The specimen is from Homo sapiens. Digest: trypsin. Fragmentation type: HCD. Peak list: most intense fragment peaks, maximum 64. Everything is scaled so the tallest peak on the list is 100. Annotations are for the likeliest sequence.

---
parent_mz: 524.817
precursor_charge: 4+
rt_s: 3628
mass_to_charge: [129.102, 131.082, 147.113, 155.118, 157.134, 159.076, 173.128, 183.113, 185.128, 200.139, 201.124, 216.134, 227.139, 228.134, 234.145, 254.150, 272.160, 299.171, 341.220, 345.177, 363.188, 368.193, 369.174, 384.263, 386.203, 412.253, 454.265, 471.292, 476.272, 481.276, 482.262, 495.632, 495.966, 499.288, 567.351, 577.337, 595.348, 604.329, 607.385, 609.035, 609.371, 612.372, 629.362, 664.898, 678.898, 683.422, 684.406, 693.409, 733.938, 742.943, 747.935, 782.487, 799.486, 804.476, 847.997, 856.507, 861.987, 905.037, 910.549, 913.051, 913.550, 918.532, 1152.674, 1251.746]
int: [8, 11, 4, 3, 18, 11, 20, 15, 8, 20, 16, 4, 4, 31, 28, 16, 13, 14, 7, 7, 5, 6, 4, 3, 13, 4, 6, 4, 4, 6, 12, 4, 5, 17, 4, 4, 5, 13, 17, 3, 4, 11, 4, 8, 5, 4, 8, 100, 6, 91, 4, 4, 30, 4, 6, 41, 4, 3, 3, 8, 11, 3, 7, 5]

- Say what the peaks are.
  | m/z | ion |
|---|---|
| 129.102 | y1-H2O |
| 131.082 | internal-SA-CO |
| 147.113 | y1 |
| 157.134 | internal-AL-CO |
| 159.076 | internal-SA |
| 173.128 | a2 |
| 183.113 | b2-H2O |
| 185.128 | internal-AL |
| 200.139 | internal-LN-CO |
| 201.124 | b2 |
| 216.134 | y2-H2O |
| 228.134 | internal-LN |
| 234.145 | y2 |
| 254.150 | b3-H2O |
| 272.160 | b3 |
| 299.171 | internal-ALN |
| 341.220 | internal-LNI |
| 345.177 | y3-H2O |
| 363.188 | y3 |
| 386.203 | internal-SALN |
| 412.253 | internal-ALNI |
| 471.292 | a5 |
| 476.272 | y4 |
| 481.276 | b5-H2O |
| 482.262 | b5-NH3 |
| 495.632 | y14+++ |
| 495.966 | y14+++ isotope |
| 499.288 | b5 |
| 595.348 | b6-NH3 |
| 604.329 | y6 |
| 607.385 | y11++ |
| 609.035 | y17+++ |
| 609.371 | y17+++ isotope |
| 612.372 | b6 |
| 664.898 | y12++ |
| 684.406 | y13-H2O++ |
| 693.409 | y13++ |
| 733.938 | y14-H2O++ |
| 742.943 | y14++ |
| 799.486 | y15++ |
| 847.997 | y16-NH3++ |
| 856.507 | y16++ |
| 913.051 | y17++ |
| 913.550 | y17++ isotope |

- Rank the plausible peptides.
  ISALNIVGDLLRKVGALESK (high, 99%)